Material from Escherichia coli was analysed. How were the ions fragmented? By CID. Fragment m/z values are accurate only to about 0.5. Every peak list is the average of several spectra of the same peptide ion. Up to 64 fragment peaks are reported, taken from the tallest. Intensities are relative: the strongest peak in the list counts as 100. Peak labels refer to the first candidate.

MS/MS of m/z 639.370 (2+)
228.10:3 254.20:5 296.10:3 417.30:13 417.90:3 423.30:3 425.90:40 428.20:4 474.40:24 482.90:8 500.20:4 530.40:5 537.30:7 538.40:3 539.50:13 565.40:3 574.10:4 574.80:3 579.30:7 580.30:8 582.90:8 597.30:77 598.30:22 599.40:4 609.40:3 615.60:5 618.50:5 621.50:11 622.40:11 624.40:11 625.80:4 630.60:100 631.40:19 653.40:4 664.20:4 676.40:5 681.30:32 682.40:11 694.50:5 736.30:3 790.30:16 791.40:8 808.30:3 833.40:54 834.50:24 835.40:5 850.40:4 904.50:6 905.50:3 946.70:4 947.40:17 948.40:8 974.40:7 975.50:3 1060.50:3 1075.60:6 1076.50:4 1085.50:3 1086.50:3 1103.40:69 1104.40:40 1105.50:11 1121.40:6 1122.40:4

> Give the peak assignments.
- 500.20: y4
- 597.30: y5
- 850.40: y7
- 425.90: y7²⁺
- 482.90: y8²⁺
- 539.50: y9²⁺
- 582.90: y10²⁺
- 428.20: b4
- 681.30: b6
- 974.40: b9
- 1103.40: b10
- 579.30: y5-H2O
- 580.30: y5-NH3
- 736.30: y6-NH3
- 833.40: y7-NH3
- 947.40: y8-NH3
- 1060.50: y9-NH3
- 296.10: b3-H2O
- 664.20: b6-NH3
- 1085.50: b10-H2O
- 1086.50: b10-NH3
- 630.60: p-H2O²⁺
- 598.30: y5 M+1
- 682.40: b6 M+1
- 834.50: y7-NH3 M+1
- 948.40: y8-NH3 M+1
- 975.50: b9 M+1
- 1104.40: b10 M+1

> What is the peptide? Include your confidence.
LSINPRPPVER
Conf.: firm

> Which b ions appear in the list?
b4, b6, b9 and b10.